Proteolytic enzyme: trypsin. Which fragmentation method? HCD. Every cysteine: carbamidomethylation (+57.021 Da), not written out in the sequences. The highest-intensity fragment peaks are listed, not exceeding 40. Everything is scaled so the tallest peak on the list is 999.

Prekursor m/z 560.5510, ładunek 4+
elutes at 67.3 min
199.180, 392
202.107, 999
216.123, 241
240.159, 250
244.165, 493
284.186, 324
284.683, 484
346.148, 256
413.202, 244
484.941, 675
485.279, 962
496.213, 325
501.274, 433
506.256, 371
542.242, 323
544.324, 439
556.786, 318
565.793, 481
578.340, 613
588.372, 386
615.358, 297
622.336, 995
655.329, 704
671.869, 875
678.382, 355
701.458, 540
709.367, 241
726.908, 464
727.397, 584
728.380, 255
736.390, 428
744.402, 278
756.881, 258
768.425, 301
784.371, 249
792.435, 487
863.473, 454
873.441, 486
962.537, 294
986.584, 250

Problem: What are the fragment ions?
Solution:
mz,ion
244.165,y2
544.324,y5
615.358,y6
744.402,y7
873.441,y8
501.274,y9^2
565.793,y10^2
622.336,y11^2
671.869,y12^2
736.390,y13^2
709.367,y19^3
655.329,b6
556.786,y10-18^2
413.202,int. PSLD
542.242,int. PSLDE

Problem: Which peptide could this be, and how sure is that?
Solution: {"IPSLDELEVIEKEEAGSRPK": "99%"}

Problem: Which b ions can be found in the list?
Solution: b6.

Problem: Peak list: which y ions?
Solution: y2, y5, y6, y7, y8, y9, y10, y11, y12, y13 and y19.

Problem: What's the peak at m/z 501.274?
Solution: The m/z 501.274 peak is y9^2, meaning the last 9 residues (KEEAGSRPK), charge 2+.

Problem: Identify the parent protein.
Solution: Sodium-dependent neutral amino acid transporter B(0)AT1 (Slc6a19, Q9D687), residues 15 to 34.